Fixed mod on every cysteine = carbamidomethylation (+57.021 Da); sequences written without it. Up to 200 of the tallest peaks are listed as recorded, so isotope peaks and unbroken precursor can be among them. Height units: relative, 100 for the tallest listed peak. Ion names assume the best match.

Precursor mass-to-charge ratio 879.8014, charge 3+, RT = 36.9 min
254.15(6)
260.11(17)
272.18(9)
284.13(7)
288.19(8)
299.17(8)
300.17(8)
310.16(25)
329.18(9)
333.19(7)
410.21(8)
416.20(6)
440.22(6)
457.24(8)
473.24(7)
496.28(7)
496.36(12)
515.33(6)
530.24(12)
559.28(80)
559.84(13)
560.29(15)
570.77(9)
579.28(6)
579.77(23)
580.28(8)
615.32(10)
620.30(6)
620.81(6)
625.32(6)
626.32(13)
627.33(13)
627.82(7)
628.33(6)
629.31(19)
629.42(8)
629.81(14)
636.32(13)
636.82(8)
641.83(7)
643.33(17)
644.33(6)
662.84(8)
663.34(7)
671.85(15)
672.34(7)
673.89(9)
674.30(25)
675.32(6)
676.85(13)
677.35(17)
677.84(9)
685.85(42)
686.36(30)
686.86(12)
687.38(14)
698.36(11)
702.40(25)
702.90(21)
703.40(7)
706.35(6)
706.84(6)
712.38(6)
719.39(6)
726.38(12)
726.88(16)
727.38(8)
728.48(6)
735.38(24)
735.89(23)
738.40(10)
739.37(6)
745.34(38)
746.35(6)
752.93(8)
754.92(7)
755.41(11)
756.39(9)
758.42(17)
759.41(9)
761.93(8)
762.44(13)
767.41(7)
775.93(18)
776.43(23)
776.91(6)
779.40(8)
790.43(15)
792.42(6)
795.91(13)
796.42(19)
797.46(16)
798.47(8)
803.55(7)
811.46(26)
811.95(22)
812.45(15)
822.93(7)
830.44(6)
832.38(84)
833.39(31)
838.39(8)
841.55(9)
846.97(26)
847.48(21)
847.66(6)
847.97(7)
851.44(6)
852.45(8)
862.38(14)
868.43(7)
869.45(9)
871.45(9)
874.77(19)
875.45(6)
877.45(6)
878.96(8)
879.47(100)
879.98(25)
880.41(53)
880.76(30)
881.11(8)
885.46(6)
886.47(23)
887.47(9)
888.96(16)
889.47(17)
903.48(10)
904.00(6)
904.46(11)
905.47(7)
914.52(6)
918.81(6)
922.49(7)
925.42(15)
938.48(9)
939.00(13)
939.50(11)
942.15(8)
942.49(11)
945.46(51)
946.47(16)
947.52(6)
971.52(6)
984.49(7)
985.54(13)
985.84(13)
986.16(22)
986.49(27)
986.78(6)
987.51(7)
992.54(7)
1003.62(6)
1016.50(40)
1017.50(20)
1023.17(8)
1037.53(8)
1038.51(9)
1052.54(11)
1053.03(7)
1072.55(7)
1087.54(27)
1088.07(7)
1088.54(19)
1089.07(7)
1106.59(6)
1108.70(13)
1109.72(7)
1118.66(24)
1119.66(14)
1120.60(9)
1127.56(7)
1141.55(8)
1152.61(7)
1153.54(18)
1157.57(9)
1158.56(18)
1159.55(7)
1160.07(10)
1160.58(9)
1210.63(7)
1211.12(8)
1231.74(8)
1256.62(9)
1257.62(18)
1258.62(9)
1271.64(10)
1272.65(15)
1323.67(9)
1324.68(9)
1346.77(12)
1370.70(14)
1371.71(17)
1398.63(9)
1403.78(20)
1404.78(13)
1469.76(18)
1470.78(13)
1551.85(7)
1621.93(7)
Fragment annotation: 333.19 = y3 +SAR, 559.28 = y5 +PE, 674.30 = y6 +D, 745.34 = y7 +A, 832.38 = y8 +S, 945.46 = y9 +L, 473.24 = y9++, 1016.50 = y10 +A, 1087.54 = y11 +A, 496.36 = b4, 803.55 = b7 +PPL, 1003.62 = b9 +AE, 1118.66 = b10 +D, 559.84 = b10++, 1231.74 = b11 +L, 1346.77 = b12 +D, 673.89 = b12++, 1403.78 = b13 +G, 702.40 = b13++, 775.93 = b14++ +F, 1621.93 = b15 +A, 811.46 = b15++, 846.97 = b16++ +A, 767.41 = b14-NH3++, 284.13 = int(ADP), 560.29 = y5 isotope, 702.90 = b13++ isotope, 703.40 = b13++ 2nd isotope, 746.35 = y7 isotope, 776.43 = b14++ isotope, 833.39 = y8 isotope, 946.47 = y9 isotope, 1017.50 = y10 isotope, 1088.54 = y11 isotope, 1119.66 = b10 isotope, 1404.78 = b13 isotope
Candidate: LILRPPLAEDLDGFAALSADPESAR
Reliability: secure
Modified residues: none
Molecular formula: C117H189N31O38
Precursor mass error: +0.5 ppm
Explained intensity: 29%
Protein: GNAT family N-acetyltransferase (BHS09_16885, A0AAE6KSP3)
Order taken from the database: L1-R4, P5-L7, A8-E9, P21-E22, S23-R25
Probable second peptide in the scan: GVTLLHVDREVANADWVLDAAGTQVQAGDAVVAR [z=4] - 515.33 = y5, 687.38 = y7, 758.42 = y8, 886.47 = y9, 985.54 = y10

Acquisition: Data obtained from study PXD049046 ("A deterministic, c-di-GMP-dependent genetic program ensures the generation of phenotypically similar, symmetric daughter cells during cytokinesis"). Source species: Myxococcus xanthus. Sample details: material: cells; treatment: biotin 100 µM and cephalexin 35 µg/ml; time: 4 h; medium: 1% CTT liquid medium; extract: streptavidin enrichment of biotinylated proteins, on-bead tryptic digest. enzyme=trypsin. The mass spectrometer used was Orbitrap Exploris 480, with HCD as the fragmentation method.